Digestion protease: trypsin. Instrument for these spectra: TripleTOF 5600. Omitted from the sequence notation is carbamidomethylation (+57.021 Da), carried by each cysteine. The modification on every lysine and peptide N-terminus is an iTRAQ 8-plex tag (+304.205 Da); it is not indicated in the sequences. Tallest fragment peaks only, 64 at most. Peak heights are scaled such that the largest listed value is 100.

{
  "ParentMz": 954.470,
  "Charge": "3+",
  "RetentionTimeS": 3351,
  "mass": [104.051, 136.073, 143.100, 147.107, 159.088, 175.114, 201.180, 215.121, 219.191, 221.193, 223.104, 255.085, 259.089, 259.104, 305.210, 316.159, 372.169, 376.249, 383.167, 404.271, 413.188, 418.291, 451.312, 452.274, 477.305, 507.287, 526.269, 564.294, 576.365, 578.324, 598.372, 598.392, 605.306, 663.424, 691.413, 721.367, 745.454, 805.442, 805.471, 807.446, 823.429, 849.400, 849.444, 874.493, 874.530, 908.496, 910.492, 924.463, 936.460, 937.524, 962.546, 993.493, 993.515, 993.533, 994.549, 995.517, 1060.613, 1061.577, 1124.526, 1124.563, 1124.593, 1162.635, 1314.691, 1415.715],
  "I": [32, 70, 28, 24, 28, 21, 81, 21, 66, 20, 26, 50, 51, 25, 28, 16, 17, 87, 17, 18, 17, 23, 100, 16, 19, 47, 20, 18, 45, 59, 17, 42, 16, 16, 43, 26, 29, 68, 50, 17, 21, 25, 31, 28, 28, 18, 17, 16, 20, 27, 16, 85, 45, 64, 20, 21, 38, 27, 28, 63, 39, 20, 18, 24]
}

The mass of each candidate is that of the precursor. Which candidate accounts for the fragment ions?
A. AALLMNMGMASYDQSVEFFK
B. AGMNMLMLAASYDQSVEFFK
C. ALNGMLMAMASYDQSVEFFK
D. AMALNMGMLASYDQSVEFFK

The answer is D. Matched ions (b and y): 6 for A, 6 for B, 6 for C and 12 for D.

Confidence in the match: almost certain
Peak annotations: 451.312 is y1, 376.249 is b1, 136.073 is Imm-Y, 805.442 is b5, 1124.563 is b8, 578.324 is b3, 507.287 is b2, 993.515 is b7, 691.413 is b4, 598.392 is y2, 1060.613 is y6, 104.051 is Imm-M, 745.454 is y3, 305.210 is tag ion, 874.493 is y4